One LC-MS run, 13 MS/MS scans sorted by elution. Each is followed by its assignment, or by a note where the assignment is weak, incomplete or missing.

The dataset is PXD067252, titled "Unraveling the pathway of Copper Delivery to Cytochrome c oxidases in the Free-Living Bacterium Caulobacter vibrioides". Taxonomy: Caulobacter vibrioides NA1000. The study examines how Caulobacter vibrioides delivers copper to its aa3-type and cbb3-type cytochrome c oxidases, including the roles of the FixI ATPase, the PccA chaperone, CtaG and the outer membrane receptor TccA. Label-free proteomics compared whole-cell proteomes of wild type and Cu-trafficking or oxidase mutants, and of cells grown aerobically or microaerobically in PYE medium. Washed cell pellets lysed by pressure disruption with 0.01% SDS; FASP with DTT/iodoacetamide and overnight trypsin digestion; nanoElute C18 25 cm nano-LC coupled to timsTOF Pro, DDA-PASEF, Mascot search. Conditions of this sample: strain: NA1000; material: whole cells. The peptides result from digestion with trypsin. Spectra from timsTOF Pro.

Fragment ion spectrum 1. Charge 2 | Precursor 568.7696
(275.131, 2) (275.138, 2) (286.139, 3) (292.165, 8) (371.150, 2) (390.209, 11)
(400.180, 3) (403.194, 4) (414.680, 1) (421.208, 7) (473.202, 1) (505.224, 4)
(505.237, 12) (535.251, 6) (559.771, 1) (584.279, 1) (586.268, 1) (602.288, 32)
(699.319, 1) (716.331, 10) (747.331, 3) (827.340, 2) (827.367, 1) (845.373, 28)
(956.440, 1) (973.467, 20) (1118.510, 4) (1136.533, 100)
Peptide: YKENPN[Deamidated]GSAR
Posterior probability: 90%
Fragment matches:
(275.131, 2)(unknown) (275.138, 2)(b2-NH3) (286.139, 3)(unknown) (292.165, 8)(b2) (371.150, 2)(unknown) (390.209, 11)(y4)
(400.180, 3)(unknown) (403.194, 4)(b3-H2O) (414.680, 1)(y8-NH3++) (421.208, 7)(b3) (473.202, 1)(b9-NH3++) (505.224, 4)(unknown)
(505.237, 12)(y5) (535.251, 6)(b4) (559.771, 1)(unknown) (584.279, 1)(y6-H2O) (586.268, 1)(unknown) (602.288, 32)(y6)
(699.319, 1)(unknown) (716.331, 10)(y7) (747.331, 3)(b6) (827.340, 2)(unknown) (827.367, 1)(y8-H2O) (845.373, 28)(y8)
(956.440, 1)(y9-NH3) (973.467, 20)(y9) (1118.510, 4)(unknown) (1136.533, 100)(prec)

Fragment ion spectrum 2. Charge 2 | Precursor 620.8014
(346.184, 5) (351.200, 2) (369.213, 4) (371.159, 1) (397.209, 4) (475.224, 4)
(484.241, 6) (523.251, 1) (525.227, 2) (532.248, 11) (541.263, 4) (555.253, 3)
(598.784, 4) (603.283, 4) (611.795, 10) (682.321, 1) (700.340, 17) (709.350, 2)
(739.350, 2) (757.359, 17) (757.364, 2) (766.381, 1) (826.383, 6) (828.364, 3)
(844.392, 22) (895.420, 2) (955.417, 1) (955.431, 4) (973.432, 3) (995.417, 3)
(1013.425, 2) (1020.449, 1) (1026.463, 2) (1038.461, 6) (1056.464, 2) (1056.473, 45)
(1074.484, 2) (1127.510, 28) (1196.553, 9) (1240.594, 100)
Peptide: unidentified

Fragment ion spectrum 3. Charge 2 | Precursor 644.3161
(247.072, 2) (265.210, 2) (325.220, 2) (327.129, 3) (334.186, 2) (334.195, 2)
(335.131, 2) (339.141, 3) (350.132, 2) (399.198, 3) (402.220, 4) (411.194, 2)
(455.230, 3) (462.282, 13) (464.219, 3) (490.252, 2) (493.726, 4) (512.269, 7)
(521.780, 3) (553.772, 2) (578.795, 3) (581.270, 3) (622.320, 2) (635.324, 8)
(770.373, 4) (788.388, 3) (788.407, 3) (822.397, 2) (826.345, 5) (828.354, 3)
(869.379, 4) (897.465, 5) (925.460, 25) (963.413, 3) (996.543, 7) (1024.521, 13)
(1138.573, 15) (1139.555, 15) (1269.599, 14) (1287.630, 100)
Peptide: KPVHPNDHVNM
Posterior probability: 98%
Fragment matches:
(247.072, 2)(y2-NH3) (265.210, 2)(unknown) (325.220, 2)(b3) (327.129, 3)(int PND) (334.186, 2)(int PVH) (334.195, 2)(unknown)
(335.131, 2)(unknown) (339.141, 3)(unknown) (350.132, 2)(unknown) (399.198, 3)(unknown) (402.220, 4)(unknown) (411.194, 2)(unknown)
(455.230, 3)(unknown) (462.282, 13)(b4) (464.219, 3)(unknown) (490.252, 2)(unknown) (493.726, 4)(unknown) (512.269, 7)(unknown)
(521.780, 3)(unknown) (553.772, 2)(unknown) (578.795, 3)(unknown) (581.270, 3)(unknown) (622.320, 2)(unknown) (635.324, 8)(prec-H2O++)
(770.373, 4)(unknown) (788.388, 3)(unknown) (788.407, 3)(b7) (822.397, 2)(unknown) (826.345, 5)(y7) (828.354, 3)(unknown)
(869.379, 4)(unknown) (897.465, 5)(a8) (925.460, 25)(b8) (963.413, 3)(y8) (996.543, 7)(unknown) (1024.521, 13)(b9)
(1138.573, 15)(b10) (1139.555, 15)(unknown) (1269.599, 14)(unknown) (1287.630, 100)(prec)

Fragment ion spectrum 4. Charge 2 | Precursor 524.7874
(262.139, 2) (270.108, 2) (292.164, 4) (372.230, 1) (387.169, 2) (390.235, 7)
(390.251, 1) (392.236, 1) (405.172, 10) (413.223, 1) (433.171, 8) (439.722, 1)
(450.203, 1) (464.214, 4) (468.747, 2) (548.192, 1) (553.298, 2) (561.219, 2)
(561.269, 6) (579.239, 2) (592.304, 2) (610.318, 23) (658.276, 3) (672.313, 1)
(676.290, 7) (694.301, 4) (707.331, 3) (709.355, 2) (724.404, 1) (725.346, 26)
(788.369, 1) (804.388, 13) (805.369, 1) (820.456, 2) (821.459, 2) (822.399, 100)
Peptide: LLPDGYKDK
Posterior probability: 99%
Fragment matches:
(262.139, 2)(y2) (270.108, 2)(int PDG) (292.164, 4)(int YK) (372.230, 1)(unknown) (387.169, 2)(unknown) (390.235, 7)(y3)
(390.251, 1)(unknown) (392.236, 1)(unknown) (405.172, 10)(unknown) (413.223, 1)(unknown) (433.171, 8)(int PDGY) (439.722, 1)(unknown)
(450.203, 1)(unknown) (464.214, 4)(int DGYK) (468.747, 2)(unknown) (548.192, 1)(unknown) (553.298, 2)(y4) (561.219, 2)(unknown)
(561.269, 6)(int PDGYK) (579.239, 2)(unknown) (592.304, 2)(y5-H2O) (610.318, 23)(y5) (658.276, 3)(unknown) (672.313, 1)(unknown)
(676.290, 7)(int PDGYKD) (694.301, 4)(unknown) (707.331, 3)(y6-H2O) (709.355, 2)(unknown) (724.404, 1)(unknown) (725.346, 26)(y6)
(788.369, 1)(unknown) (804.388, 13)(y7-H2O) (805.369, 1)(y7-NH3) (820.456, 2)(unknown) (821.459, 2)(unknown) (822.399, 100)(y7)

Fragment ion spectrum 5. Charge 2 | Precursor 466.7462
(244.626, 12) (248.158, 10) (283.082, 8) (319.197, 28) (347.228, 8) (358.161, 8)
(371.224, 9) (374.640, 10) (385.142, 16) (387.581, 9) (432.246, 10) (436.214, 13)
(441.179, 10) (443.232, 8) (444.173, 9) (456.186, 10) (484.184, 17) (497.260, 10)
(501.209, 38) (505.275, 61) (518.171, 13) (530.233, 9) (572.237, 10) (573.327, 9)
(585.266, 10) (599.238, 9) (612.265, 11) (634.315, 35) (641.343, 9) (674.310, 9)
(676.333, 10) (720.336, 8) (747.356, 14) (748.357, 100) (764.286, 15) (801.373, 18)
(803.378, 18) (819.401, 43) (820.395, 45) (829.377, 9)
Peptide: LANEWATK
Posterior probability: 99%
Fragment matches:
(244.626, 12)(y4-NH3++) (248.158, 10)(y2) (283.082, 8)(unknown) (319.197, 28)(y3) (347.228, 8)(unknown) (358.161, 8)(unknown)
(371.224, 9)(unknown) (374.640, 10)(unknown) (385.142, 16)(unknown) (387.581, 9)(unknown) (432.246, 10)(unknown) (436.214, 13)(unknown)
(441.179, 10)(unknown) (443.232, 8)(unknown) (444.173, 9)(unknown) (456.186, 10)(unknown) (484.184, 17)(unknown) (497.260, 10)(unknown)
(501.209, 38)(int ANEW) (505.275, 61)(y4) (518.171, 13)(unknown) (530.233, 9)(unknown) (572.237, 10)(unknown) (573.327, 9)(unknown)
(585.266, 10)(unknown) (599.238, 9)(unknown) (612.265, 11)(unknown) (634.315, 35)(y5) (641.343, 9)(unknown) (674.310, 9)(unknown)
(676.333, 10)(unknown) (720.336, 8)(unknown) (747.356, 14)(unknown) (748.357, 100)(y6) (764.286, 15)(unknown) (801.373, 18)(y7-H2O)
(803.378, 18)(unknown) (819.401, 43)(y7) (820.395, 45)(unknown) (829.377, 9)(unknown)

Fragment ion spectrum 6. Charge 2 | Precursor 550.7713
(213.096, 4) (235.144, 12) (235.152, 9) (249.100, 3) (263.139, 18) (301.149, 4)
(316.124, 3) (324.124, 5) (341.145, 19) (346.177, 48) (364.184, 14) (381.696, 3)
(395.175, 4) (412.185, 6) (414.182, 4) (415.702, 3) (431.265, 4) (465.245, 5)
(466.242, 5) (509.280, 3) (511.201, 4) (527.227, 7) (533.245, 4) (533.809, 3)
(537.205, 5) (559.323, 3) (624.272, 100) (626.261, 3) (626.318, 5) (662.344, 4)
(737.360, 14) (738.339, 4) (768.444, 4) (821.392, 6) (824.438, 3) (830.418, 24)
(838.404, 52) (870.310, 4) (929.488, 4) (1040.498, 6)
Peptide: YVTLPNEAHG
Posterior probability: 99%
Fragment matches:
(213.096, 4)(y2) (235.144, 12)(a2) (235.152, 9)(unknown) (249.100, 3)(unknown) (263.139, 18)(b2) (301.149, 4)(unknown)
(316.124, 3)(unknown) (324.124, 5)(unknown) (341.145, 19)(int PNE) (346.177, 48)(b3-H2O) (364.184, 14)(b3) (381.696, 3)(unknown)
(395.175, 4)(y4-H2O) (412.185, 6)(int PNEA) (414.182, 4)(unknown) (415.702, 3)(unknown) (431.265, 4)(unknown) (465.245, 5)(unknown)
(466.242, 5)(unknown) (509.280, 3)(unknown) (511.201, 4)(unknown) (527.227, 7)(y5) (533.245, 4)(unknown) (533.809, 3)(unknown)
(537.205, 5)(unknown) (559.323, 3)(unknown) (624.272, 100)(y6) (626.261, 3)(unknown) (626.318, 5)(unknown) (662.344, 4)(unknown)
(737.360, 14)(y7) (738.339, 4)(unknown) (768.444, 4)(unknown) (821.392, 6)(y8-NH3) (824.438, 3)(unknown) (830.418, 24)(unknown)
(838.404, 52)(y8) (870.310, 4)(unknown) (929.488, 4)(unknown) (1040.498, 6)(unknown)

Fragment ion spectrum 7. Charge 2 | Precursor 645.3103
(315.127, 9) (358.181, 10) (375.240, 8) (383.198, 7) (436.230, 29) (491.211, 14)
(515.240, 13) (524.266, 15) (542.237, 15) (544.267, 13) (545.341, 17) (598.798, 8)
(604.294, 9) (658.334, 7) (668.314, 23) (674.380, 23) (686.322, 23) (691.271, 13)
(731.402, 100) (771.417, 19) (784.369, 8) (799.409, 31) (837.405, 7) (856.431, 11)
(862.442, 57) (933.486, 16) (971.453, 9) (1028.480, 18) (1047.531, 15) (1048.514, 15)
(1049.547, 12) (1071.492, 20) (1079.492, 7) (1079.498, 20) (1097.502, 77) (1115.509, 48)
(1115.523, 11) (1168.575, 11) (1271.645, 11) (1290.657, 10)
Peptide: ANHLSYLGDGSVG
Posterior probability: 99%
Fragment matches:
(315.127, 9)(unknown) (358.181, 10)(unknown) (375.240, 8)(unknown) (383.198, 7)(unknown) (436.230, 29)(b4) (491.211, 14)(y6)
(515.240, 13)(unknown) (524.266, 15)(unknown) (542.237, 15)(unknown) (544.267, 13)(unknown) (545.341, 17)(unknown) (598.798, 8)(unknown)
(604.294, 9)(y7) (658.334, 7)(a6) (668.314, 23)(b6-H2O) (674.380, 23)(unknown) (686.322, 23)(b6) (691.271, 13)(unknown)
(731.402, 100)(unknown) (771.417, 19)(a7) (784.369, 8)(unknown) (799.409, 31)(b7) (837.405, 7)(unknown) (856.431, 11)(b8)
(862.442, 57)(unknown) (933.486, 16)(unknown) (971.453, 9)(b9) (1028.480, 18)(b10) (1047.531, 15)(unknown) (1048.514, 15)(unknown)
(1049.547, 12)(unknown) (1071.492, 20)(unknown) (1079.492, 7)(unknown) (1079.498, 20)(unknown) (1097.502, 77)(b11-H2O) (1115.509, 48)(b11)
(1115.523, 11)(unknown) (1168.575, 11)(unknown) (1271.645, 11)(unknown) (1290.657, 10)(unknown)

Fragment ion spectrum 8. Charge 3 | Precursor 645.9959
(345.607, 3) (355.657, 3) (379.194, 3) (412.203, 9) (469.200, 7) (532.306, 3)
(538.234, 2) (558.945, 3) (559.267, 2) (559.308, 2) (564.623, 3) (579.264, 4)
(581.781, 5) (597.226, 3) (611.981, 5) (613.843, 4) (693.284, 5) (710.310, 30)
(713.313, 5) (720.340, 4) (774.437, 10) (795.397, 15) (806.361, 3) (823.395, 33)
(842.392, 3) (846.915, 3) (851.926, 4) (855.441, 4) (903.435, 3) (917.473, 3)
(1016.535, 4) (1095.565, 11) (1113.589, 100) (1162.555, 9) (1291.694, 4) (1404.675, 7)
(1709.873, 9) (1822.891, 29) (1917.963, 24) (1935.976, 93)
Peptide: no peptide assigned

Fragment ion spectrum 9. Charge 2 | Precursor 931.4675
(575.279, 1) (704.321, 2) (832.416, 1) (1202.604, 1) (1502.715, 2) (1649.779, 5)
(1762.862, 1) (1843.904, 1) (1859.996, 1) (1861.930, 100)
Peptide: VIFGQDQEIKEGDEVR
Posterior probability: 90%
Fragment matches:
(575.279, 1)(y5) (704.321, 2)(y6) (832.416, 1)(y7) (1202.604, 1)(y10) (1502.715, 2)(y13) (1649.779, 5)(y14)
(1762.862, 1)(y15) (1843.904, 1)(unknown) (1859.996, 1)(unknown) (1861.930, 100)(prec)

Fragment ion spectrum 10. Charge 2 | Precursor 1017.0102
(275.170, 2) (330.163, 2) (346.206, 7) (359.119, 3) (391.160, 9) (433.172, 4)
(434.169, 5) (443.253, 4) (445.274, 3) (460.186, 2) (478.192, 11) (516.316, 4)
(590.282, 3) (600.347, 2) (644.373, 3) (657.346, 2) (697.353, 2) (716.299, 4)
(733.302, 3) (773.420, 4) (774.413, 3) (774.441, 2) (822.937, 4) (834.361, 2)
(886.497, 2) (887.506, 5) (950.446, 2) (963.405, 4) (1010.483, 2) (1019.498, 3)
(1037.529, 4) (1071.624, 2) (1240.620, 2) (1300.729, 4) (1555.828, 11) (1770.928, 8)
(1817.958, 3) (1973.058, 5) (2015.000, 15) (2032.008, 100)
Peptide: FDQSPSATEALLQ[Deamidated]QAVAAGK
Posterior probability: 95%
Fragment matches:
(275.170, 2)(y3) (330.163, 2)(unknown) (346.206, 7)(y4) (359.119, 3)(unknown) (391.160, 9)(b3) (433.172, 4)(unknown)
(434.169, 5)(unknown) (443.253, 4)(unknown) (445.274, 3)(y5) (460.186, 2)(b4-H2O) (478.192, 11)(b4) (516.316, 4)(y6)
(590.282, 3)(unknown) (600.347, 2)(unknown) (644.373, 3)(y7) (657.346, 2)(unknown) (697.353, 2)(unknown) (716.299, 4)(b7-NH3)
(733.302, 3)(b7) (773.420, 4)(y8) (774.413, 3)(unknown) (774.441, 2)(unknown) (822.937, 4)(unknown) (834.361, 2)(b8)
(886.497, 2)(y9) (887.506, 5)(unknown) (950.446, 2)(unknown) (963.405, 4)(b9) (1010.483, 2)(unknown) (1019.498, 3)(unknown)
(1037.529, 4)(unknown) (1071.624, 2)(unknown) (1240.620, 2)(unknown) (1300.729, 4)(y13) (1555.828, 11)(y16) (1770.928, 8)(y18)
(1817.958, 3)(unknown) (1973.058, 5)(unknown) (2015.000, 15)(unknown) (2032.008, 100)(unknown)

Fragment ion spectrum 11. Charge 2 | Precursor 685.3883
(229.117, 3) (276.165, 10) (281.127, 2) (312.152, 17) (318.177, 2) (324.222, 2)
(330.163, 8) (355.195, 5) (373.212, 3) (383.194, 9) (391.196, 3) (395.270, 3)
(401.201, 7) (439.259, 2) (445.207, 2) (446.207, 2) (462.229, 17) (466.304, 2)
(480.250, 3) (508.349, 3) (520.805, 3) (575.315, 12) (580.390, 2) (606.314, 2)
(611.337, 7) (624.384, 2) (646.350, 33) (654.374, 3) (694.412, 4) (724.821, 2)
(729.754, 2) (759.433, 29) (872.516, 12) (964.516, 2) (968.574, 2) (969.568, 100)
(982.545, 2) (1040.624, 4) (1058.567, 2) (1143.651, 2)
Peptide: LDTAPLLAIADTR
Posterior probability: 99%
Fragment matches:
(229.117, 3)(b2) (276.165, 10)(y2) (281.127, 2)(unknown) (312.152, 17)(b3-H2O) (318.177, 2)(unknown) (324.222, 2)(unknown)
(330.163, 8)(b3) (355.195, 5)(unknown) (373.212, 3)(unknown) (383.194, 9)(b4-H2O) (391.196, 3)(y3) (395.270, 3)(unknown)
(401.201, 7)(b4) (439.259, 2)(unknown) (445.207, 2)(y4-NH3) (446.207, 2)(unknown) (462.229, 17)(y4) (466.304, 2)(unknown)
(480.250, 3)(unknown) (508.349, 3)(int PLLAI) (520.805, 3)(y10++) (575.315, 12)(y5) (580.390, 2)(unknown) (606.314, 2)(unknown)
(611.337, 7)(b6) (624.384, 2)(unknown) (646.350, 33)(y6) (654.374, 3)(unknown) (694.412, 4)(unknown) (724.821, 2)(unknown)
(729.754, 2)(unknown) (759.433, 29)(y7) (872.516, 12)(y8) (964.516, 2)(unknown) (968.574, 2)(unknown) (969.568, 100)(y9)
(982.545, 2)(unknown) (1040.624, 4)(unknown) (1058.567, 2)(unknown) (1143.651, 2)(unknown)

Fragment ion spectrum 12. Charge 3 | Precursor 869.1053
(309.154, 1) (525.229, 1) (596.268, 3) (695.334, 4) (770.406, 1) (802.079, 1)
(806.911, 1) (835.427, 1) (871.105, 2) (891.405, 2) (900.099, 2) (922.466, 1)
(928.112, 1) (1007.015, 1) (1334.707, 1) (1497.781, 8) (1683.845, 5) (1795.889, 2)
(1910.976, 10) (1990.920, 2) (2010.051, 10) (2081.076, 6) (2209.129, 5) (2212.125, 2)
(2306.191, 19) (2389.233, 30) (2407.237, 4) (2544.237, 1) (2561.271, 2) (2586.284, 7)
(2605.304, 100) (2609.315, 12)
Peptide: T[Dehydrated]DTPQAVNLADYRPFPFAIETTR
Posterior probability: 20%
Competing matches: TDT[Dehydrated]PQAVNLADYRPFPFAIETTR, 10%; TD[Dehydrated]TPQAVNLADYRPFPFAIETTR, 10%; other, 60%
Too few site-determining ions to place the modification firmly.
Fragment matches under the best match:
(309.154, 1)(unknown) (525.229, 1)(b5) (596.268, 3)(b6) (695.334, 4)(b7) (770.406, 1)(unknown) (802.079, 1)(unknown)
(806.911, 1)(y13++) (835.427, 1)(unknown) (871.105, 2)(unknown) (891.405, 2)(unknown) (900.099, 2)(unknown) (922.466, 1)(b9)
(928.112, 1)(unknown) (1007.015, 1)(unknown) (1334.707, 1)(y11) (1497.781, 8)(y12) (1683.845, 5)(y14) (1795.889, 2)(unknown)
(1910.976, 10)(y16) (1990.920, 2)(unknown) (2010.051, 10)(y17) (2081.076, 6)(y18) (2209.129, 5)(y19) (2212.125, 2)(unknown)
(2306.191, 19)(y20) (2389.233, 30)(y21-H2O) (2407.237, 4)(y21) (2544.237, 1)(unknown) (2561.271, 2)(unknown) (2586.284, 7)(unknown)
(2605.304, 100)(prec) (2609.315, 12)(unknown)

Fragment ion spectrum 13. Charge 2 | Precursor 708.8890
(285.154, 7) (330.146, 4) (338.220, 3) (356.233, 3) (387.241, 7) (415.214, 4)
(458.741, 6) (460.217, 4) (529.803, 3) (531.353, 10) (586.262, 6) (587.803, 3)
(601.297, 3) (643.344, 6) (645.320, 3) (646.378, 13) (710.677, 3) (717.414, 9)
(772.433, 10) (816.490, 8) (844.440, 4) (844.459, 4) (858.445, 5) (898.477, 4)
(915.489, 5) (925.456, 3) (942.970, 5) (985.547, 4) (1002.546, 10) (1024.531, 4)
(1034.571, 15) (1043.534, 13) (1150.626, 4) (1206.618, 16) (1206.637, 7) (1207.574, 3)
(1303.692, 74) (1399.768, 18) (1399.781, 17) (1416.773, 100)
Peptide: LPGFGEVADLTGLK
Posterior probability: 99%
Fragment matches:
(285.154, 7)(unknown) (330.146, 4)(unknown) (338.220, 3)(unknown) (356.233, 3)(unknown) (387.241, 7)(unknown) (415.214, 4)(unknown)
(458.741, 6)(unknown) (460.217, 4)(unknown) (529.803, 3)(unknown) (531.353, 10)(y5) (586.262, 6)(unknown) (587.803, 3)(unknown)
(601.297, 3)(b6) (643.344, 6)(y13-H2O++) (645.320, 3)(unknown) (646.378, 13)(y6) (710.677, 3)(unknown) (717.414, 9)(y7)
(772.433, 10)(unknown) (816.490, 8)(y8) (844.440, 4)(unknown) (844.459, 4)(unknown) (858.445, 5)(unknown) (898.477, 4)(unknown)
(915.489, 5)(unknown) (925.456, 3)(unknown) (942.970, 5)(unknown) (985.547, 4)(unknown) (1002.546, 10)(y10) (1024.531, 4)(unknown)
(1034.571, 15)(unknown) (1043.534, 13)(unknown) (1150.626, 4)(unknown) (1206.618, 16)(unknown) (1206.637, 7)(y12) (1207.574, 3)(unknown)
(1303.692, 74)(y13) (1399.768, 18)(unknown) (1399.781, 17)(unknown) (1416.773, 100)(prec)